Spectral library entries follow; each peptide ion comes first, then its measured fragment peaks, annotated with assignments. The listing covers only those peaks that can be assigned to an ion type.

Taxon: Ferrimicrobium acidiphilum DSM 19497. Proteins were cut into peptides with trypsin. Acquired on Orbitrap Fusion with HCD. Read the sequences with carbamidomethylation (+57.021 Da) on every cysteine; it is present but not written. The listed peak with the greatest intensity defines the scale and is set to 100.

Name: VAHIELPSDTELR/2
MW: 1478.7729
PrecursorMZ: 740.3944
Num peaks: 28
175.119 2 y1
223.155 4 int(HI-28)
251.150 6 int(HI)
288.203 6 y2
308.172 53 b3
322.189 2 int(AHI)
362.182 2 int(HIE-18)
380.193 3 int(HIE)
393.261 7 a4
421.256 21 b4
451.229 3 int(AHIE)
493.278 5 int(HIEL)
518.293 10 y4
522.303 2 a5
550.299 29 b5
635.388 6 a6
646.333 2 y11-18^2+
655.343 77 y11^2+
663.383 38 b6
690.861 13 y12^2+
731.384 10 precursor-18^2+
817.406 100 y7
930.490 37 y8
1041.520 6 y9-18
1059.533 92 y9
1172.615 56 y10
1192.581 4 b11
1309.664 3 y11
Match probability: 99%

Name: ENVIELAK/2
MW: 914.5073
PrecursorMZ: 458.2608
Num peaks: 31
102.054 7 a1
129.102 7 y1-18
130.086 5 y1-17
147.112 15 y1
185.164 4 int(VI-28)
200.139 3 y2-18
213.160 4 int(VI)
216.098 4 a2
218.150 31 y2
226.082 25 b2-18
227.065 3 b2-17
243.134 11 int(IE)
244.093 22 b2
287.184 2 y5^2+
314.171 2 int(ELA)
325.151 27 b3-18
331.234 29 y3
336.719 3 y6^2+
342.203 5 int(VIE)
343.162 6 b3
356.217 5 int(IEL)
427.254 4 int(IELA)
438.235 9 b4-18
442.267 26 y4-18
455.288 2 int(VIEL)
460.277 99 y4
567.279 5 b5-18
573.362 100 y5
672.430 46 y6
769.447 3 y7-17
786.473 8 y7
Match probability: 99%